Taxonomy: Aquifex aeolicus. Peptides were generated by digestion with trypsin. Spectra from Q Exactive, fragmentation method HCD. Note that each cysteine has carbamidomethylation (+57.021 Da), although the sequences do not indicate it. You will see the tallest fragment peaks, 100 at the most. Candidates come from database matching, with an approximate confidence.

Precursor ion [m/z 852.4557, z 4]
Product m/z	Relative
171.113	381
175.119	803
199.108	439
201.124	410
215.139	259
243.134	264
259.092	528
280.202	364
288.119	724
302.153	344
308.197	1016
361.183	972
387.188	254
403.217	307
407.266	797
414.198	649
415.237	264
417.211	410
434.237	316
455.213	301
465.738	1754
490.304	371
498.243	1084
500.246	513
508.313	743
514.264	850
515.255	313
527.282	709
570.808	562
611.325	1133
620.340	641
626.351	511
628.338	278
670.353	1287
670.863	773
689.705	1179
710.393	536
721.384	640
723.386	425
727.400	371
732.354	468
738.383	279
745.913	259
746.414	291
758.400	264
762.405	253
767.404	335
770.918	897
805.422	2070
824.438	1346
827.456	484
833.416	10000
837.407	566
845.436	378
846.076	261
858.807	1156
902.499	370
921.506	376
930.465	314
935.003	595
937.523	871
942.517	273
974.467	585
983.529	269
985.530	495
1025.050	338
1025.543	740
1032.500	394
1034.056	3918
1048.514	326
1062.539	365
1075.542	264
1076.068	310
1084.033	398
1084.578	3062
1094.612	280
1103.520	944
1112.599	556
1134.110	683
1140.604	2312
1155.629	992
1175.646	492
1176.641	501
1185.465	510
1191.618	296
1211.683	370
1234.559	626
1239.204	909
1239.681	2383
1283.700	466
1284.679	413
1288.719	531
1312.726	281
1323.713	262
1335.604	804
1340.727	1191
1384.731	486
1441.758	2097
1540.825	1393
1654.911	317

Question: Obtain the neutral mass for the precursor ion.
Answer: The value is 3405.794 Da, the product of (m/z − 1.00728) and 4.

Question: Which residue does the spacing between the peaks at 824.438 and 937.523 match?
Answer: The gap is 113.085, which matches leucine or isoleucine (L/I), residue mass 113.084.

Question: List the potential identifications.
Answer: VREDLGYPPLVTPTSQIVGTQAFLNVLHGER (secure)

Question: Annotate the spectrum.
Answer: int(LG) at 171.113; y(1) at 175.119; int(TP) at 199.108; int(VT) at 201.124; int(PPL) at 308.197; y(3) at 361.183; int(TPTS) at 387.188; int(PPLV) at 407.266; int(PTSQ) at 414.198; b(7)^2 at 417.211; b(8)^2 at 465.738; y(4) at 498.243; b(4) at 500.246; int(PPLVT) at 508.313; b(9)^2 at 514.264; int(PTSQI) at 527.282; b(10)^2 at 570.808; y(5) at 611.325; b(11)^2 at 620.340; int(PTSQIV) at 626.351; b(6) at 670.353; b(12)^2 at 670.863; y(19)^3 at 689.705; y(6) at 710.393; y(13)^2 at 721.384; y(20)^3 at 723.386; y(14)-NH3^2 at 762.405; y(14)^2 at 770.918; a(7) at 805.422; y(7) at 824.438; y(15)^2 at 827.456; b(7) at 833.416; y(24)^3 at 858.807; b(8) at 930.465; y(17)^2 at 935.003; y(8) at 937.523; b(18)^2 at 983.529; y(18)^2 at 985.530; y(19)-H2O^2 at 1025.050; y(19)-NH3^2 at 1025.543; y(19)^2 at 1034.056; y(20)-NH3^2 at 1076.068; y(21)^2 at 1134.110; b(10) at 1140.604; y(10) at 1155.629; a(11) at 1211.683; b(11) at 1239.681; a(12) at 1312.726; b(12) at 1340.727; y(12) at 1384.731; y(13) at 1441.758; y(14) at 1540.825